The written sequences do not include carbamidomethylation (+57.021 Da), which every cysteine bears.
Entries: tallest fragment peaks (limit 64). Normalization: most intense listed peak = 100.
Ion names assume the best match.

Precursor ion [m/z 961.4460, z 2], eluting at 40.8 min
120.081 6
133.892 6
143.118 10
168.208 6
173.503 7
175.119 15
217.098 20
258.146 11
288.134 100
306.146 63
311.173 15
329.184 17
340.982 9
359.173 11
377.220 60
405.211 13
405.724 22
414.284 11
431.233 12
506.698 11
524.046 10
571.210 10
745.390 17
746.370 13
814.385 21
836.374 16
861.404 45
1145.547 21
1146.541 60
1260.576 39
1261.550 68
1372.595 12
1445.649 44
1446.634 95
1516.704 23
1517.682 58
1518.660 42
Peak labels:
* 120.081 = imm. F
* 175.119 = y1
* 217.098 = b2-H2O
* 258.146 = int(SAV)
* 288.134 = b3-H2O
* 306.146 = b3
* 329.184 = int(SAVA)
* 377.220 = a4
* 405.211 = b4
* 746.370 = y6
* 861.404 = y7
* 1146.541 = y10
* 1261.550 = y11
* 1372.595 = y12-NH3
* 1446.634 = y13
* 1517.682 = y14
First choice: FSAVAGQDGEVDAEELQ[Deamidated]R, probability 0.90
Matched intensity: 64%
Protein match: Grancalcin (GCA, P28676)
Position in protein: 58-75
Species: Homo sapiens

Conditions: Species sampled: Homo sapiens. Fragmentation: HCD.